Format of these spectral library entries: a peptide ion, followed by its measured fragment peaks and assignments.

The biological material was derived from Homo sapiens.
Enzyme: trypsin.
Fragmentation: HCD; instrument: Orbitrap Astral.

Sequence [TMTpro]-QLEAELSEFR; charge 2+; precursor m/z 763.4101
155.117,25;
158.093,33 y1-NH3;
159.174,23;
175.118,83 y1;
226.121,23;
233.098,29;
237.086,28;
256.127,24;
305.161,24 y2-NH3;
322.190,42 y2;
332.170,23;
345.142,27;
359.116,25;
379.197,36;
383.168,46;
397.223,31;
400.195,29;
405.277,23 a1;
418.306,56;
419.224,33;
425.201,23;
434.207,35 y3-NH3;
435.147,27;
443.215,27;
451.234,27 y3;
498.283,24;
504.284,30;
504.977,93;
521.232,39 y4-NH3;
544.280,24;
553.301,53;
558.318,48;
569.334,34;
581.358,33;
589.305,24;
592.391,30;
608.323,24;
615.311,30;
617.787,61;
618.833,81;
651.349,34 y5;
677.385,31;
681.434,40;
706.879,38;
789.929,51;
793.464,23;
801.805,70;
918.481,36;
951.060,34;
978.497,23;
980.458,30 y8;
991.508,33;
1075.678,26;
1286.575,26;
1351.652,48;
1364.670,100;
1365.697,61;
1370.730,23;
1371.707,65;
1391.681,23;
1461.783,23;
1511.843,57;
1600.343,26;
1657.765,29
Est. probability: 0.98

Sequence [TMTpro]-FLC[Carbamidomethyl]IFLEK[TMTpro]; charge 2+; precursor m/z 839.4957
146.103,11;
158.091,18;
176.162,15;
187.120,13;
195.123,12;
212.101,12;
230.170,31;
246.125,18;
258.127,13;
274.125,17;
283.185,11;
305.213,95 tag ion;
330.181,18;
360.201,15;
380.248,14;
388.287,12;
402.216,12;
404.281,15;
405.246,16;
419.245,22;
424.291,42 a1;
451.318,52 y1;
452.280,100 b1;
464.279,32;
466.256,14;
468.220,12;
502.714,13;
537.374,36 a2;
539.323,11;
562.162,13;
564.244,14;
565.364,73 b2;
566.317,11;
580.366,66 y2;
583.364,14;
588.222,13;
634.388,36;
641.026,33;
653.433,20;
656.203,15;
659.267,12;
688.844,20;
693.456,36;
697.404,43 a3;
725.393,64 b3;
793.994,38;
794.395,11;
807.809,50;
828.421,11;
833.149,39;
953.598,16 y5;
985.543,57 b5;
1103.103,19;
1113.631,31 y6;
1226.708,12 y7;
1245.679,16;
1339.717,17;
1413.722,41;
1499.835,32;
1516.854,11;
1517.843,43;
1520.888,40;
1522.889,12;
1545.832,33
Est. probability: 0.99

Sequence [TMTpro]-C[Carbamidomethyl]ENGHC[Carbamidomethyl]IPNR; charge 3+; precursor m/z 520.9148
110.071,95 immonium H;
112.086,9 immonium R-NH3;
155.092,5;
158.092,7 y1-NH3;
167.092,12 internal GH-CO;
175.119,39 y1;
195.088,8 internal GH;
212.102,9 internal PN;
226.082,5;
230.171,8;
246.127,7;
247.082,4;
264.108,4;
272.133,8 y2-NH3;
289.160,5 y2;
298.096,5 internal HC[Carbamidomethyl];
309.134,6;
323.224,5;
326.183,5;
352.162,6;
355.118,4 internal GHC[Carbamidomethyl];
368.202,4 y3-H2O;
369.187,32 y3-NH3;
374.234,4;
386.214,87 y3;
398.695,13 y6^2;
409.690,4;
420.191,9;
428.704,4;
429.197,30;
437.250,4 a1;
437.711,28;
451.707,15 b5^2;
460.221,13;
465.245,24 b1;
477.704,8;
486.219,17;
499.297,43 y4;
509.211,5;
514.208,4;
514.910,4 p-H2O^3;
515.238,8 p-NH3^3;
517.726,22;
531.721,15 b6^2;
566.295,5 a2;
593.301,4;
594.289,16 b2;
611.312,9;
642.300,12 y5-NH3;
659.328,100 y5;
669.313,4;
680.334,5 a3;
693.824,4;
703.315,6;
708.330,23 b3;
737.357,8 a4;
765.349,59 b4;
766.342,5;
796.386,11 y6;
853.414,19 y7;
902.407,5 b5;
967.450,9 y8;
1079.471,6 y9-NH3;
1096.494,11 y9
Est. probability: 0.99

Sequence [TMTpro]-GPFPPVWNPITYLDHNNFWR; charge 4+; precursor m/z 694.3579
110.071,6 immonium H;
120.080,3 immonium F;
136.075,6 immonium Y;
159.091,30 immonium W;
167.081,2;
169.133,10 internal PV-CO;
170.060,3;
175.119,5 y1;
183.149,13 internal PI-CO;
195.113,3 internal PP;
197.128,7 internal PV;
211.144,6 internal PI;
212.102,2 internal NP;
214.097,5;
230.147,6;
265.117,3 internal TY;
266.185,3;
284.103,8;
286.154,3 internal VW;
289.685,2;
294.180,10 internal PPV;
301.129,8 internal WN;
305.213,5 tag ion;
308.160,3;
312.191,5 internal PIT;
352.208,6;
361.197,5 y2;
362.236,39 b1;
383.205,4 internal PVW;
437.207,4 y6^2;
452.227,3;
494.723,2 y7^2;
495.226,3 y7^2+i;
497.250,6 internal PVWN;
508.266,3 y3;
508.340,3;
577.276,3;
578.362,36 a3;
594.300,8 internal PPVWN;
605.354,5;
606.357,100 b3;
622.310,2 y4;
632.796,3 y9^2;
639.379,3;
674.809,3 y10-NH3^2;
683.317,6 y10^2;
690.359,6;
703.370,3 internal PITYLD;
723.690,11 y17^3;
736.352,8 y5;
739.863,2 y11^2;
779.381,3 y12-H2O^2;
788.384,9 y12^2;
871.532,3 a6;
873.411,26 y6;
899.528,8 b6;
938.459,2;
988.436,14 y7;
1036.510,6 y16^2;
1037.008,9 y16^2+i;
1101.522,9 y8;
1264.593,6 y9;
1365.634,15 y10;
1575.770,9 y12
Est. probability: 0.99